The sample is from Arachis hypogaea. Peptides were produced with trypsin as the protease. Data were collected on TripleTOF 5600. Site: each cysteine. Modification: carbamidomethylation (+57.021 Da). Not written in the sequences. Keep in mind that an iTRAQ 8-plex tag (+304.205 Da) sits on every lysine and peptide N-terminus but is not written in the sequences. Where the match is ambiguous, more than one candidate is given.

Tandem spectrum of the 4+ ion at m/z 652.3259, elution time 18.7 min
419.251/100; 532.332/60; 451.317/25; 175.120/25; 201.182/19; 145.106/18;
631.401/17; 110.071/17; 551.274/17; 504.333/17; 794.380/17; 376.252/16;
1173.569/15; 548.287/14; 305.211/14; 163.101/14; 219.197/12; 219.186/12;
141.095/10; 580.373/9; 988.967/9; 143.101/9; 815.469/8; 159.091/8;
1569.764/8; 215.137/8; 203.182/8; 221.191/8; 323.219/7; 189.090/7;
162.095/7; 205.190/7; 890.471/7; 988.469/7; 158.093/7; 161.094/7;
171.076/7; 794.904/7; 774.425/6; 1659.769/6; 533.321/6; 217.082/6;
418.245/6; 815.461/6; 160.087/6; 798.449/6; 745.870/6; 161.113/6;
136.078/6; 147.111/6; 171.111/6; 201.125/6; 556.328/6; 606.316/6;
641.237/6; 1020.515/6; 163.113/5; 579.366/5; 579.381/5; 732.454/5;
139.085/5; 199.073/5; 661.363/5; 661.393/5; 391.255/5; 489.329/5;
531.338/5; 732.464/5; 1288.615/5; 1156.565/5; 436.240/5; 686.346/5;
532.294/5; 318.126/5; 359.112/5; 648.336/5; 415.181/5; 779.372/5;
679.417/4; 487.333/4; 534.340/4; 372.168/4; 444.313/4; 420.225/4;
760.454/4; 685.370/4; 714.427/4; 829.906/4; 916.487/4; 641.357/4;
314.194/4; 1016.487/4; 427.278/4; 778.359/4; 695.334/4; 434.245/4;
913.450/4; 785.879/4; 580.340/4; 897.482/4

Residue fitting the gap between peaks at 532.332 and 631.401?
With a residue mass of 99.068, valine (V) matches the gap of 99.069.

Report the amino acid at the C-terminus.
That is arginine (R).

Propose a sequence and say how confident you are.
1) NIVTSEAPTTDNEDLEELRR (0.99)

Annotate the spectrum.
158.09,y1-NH3
175.12,y1
305.21,intact tag
314.19,y2-NH3
318.13,internal TSE
391.26,a1
415.18,internal PTTD
419.25,b1
427.28,y3-NH3
532.33,b2
556.33,y4-NH3
631.40,b3
685.37,y5-NH3
695.33,y11++
732.45,b4
745.87,y12++
785.88,y13-NH3++
794.38,y13++
798.45,y6-NH3
815.47,y6
829.91,y14++
988.47,y17++
988.97,y17++ isotope
1156.57,y9-NH3
1173.57,y9
1288.62,y10
1569.76,y13-H2O
1659.77,b13-NH3

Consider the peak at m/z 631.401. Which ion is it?
That's b3 at m/z 631.401, in other words the first 3 residues (NIV), charge 1+.

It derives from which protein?
Ubiquitin-like modifier-activating enzyme 5 (Ahy_B09g094609, A0A444XBY6), residues 400 to 419.

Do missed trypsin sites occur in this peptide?
Count: 1. Location: after R19.